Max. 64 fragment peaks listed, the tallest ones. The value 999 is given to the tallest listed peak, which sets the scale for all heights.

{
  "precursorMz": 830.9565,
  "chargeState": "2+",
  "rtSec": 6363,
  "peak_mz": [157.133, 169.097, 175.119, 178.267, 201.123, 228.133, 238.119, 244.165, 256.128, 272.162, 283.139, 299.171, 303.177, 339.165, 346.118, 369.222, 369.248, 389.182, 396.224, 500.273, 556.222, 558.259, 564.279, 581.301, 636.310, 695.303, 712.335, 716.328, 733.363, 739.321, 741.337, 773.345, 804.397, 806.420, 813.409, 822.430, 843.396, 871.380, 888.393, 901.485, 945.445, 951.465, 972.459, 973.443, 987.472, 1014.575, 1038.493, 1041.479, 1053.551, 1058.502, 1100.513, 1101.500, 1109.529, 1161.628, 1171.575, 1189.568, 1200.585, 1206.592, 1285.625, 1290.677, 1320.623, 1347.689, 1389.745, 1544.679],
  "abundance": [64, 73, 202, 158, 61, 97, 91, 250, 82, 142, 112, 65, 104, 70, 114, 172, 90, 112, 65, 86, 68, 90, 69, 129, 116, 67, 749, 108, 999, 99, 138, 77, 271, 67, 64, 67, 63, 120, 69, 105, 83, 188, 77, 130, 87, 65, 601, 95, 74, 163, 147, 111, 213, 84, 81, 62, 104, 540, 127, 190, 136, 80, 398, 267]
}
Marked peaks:
175.119,y1
369.222,y3
901.485,y8
1014.575,y9
1161.628,y10
1290.677,y11
272.162,b2
500.273,b4
1389.745,b12
244.165,a2
822.430,p-NH3^2
Best hit: [Carbamidomethyl]-TIVEFLGQIAYPPR
Match probability: 0.55
Also possible: something unlisted - 0.45
Measured neutral mass: 1659.898 Da

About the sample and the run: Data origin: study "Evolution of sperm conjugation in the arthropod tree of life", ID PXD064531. Sample details: organism: Cuerna striata; material: spermatostyles (pooled from several males); extract: SDS-PAGE gel slice, in-gel tryptic digest; fraction: gel slice 4. Proteolysis: trypsin. The peptides were measured on Orbitrap Fusion Lumos.